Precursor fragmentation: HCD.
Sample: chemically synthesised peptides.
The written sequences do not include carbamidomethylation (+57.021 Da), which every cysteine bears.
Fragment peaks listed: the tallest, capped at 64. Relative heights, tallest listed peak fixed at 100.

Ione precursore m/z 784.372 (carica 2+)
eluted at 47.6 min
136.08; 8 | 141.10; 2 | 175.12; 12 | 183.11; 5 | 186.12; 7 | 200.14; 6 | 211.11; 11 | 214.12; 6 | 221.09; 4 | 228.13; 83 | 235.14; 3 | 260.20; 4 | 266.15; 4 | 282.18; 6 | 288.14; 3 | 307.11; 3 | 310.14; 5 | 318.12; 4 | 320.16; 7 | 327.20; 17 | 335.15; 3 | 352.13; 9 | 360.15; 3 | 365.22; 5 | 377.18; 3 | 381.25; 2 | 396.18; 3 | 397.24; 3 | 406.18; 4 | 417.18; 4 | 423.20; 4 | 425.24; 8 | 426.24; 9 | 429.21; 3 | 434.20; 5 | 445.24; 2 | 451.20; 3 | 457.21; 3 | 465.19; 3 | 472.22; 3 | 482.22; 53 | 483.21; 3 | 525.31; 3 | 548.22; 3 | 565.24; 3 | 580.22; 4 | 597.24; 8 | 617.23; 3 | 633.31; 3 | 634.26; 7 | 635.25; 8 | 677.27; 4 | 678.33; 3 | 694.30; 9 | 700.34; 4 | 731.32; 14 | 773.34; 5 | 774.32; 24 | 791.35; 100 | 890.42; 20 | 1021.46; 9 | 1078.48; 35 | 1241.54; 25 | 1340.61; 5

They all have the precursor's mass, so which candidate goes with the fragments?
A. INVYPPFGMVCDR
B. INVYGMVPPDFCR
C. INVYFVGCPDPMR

B

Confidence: 0.99
Peak annotations: 791.35: y6; 228.13: b2; 482.22: y3; 1078.48: y9; 1241.54: y10; 774.32: y6-17; 890.42: y7; 327.20: b3; 175.12: y1; 211.11: b2-17; 694.30: y5; 1021.46: y8; 352.13: YGM internal; 597.24: y4; 136.08: immonium Y; 320.16: VYG internal; 186.12: NV-28 internal; 214.12: NV internal; 200.14: a2; 434.20: NVYG internal; 310.14: PPD internal; 1340.61: y11; 773.34: y6-18; 677.27: y5-17; 221.09: YG internal; 580.22: y4-17; 318.12: y2-17; 451.20: VYGM internal; 288.14: GMV internal; 465.19: y3-17; 360.15: PDF internal; 678.33: b6; 377.18: NVY internal; 335.15: y2; 457.21: PPDF internal; 396.18: y6^2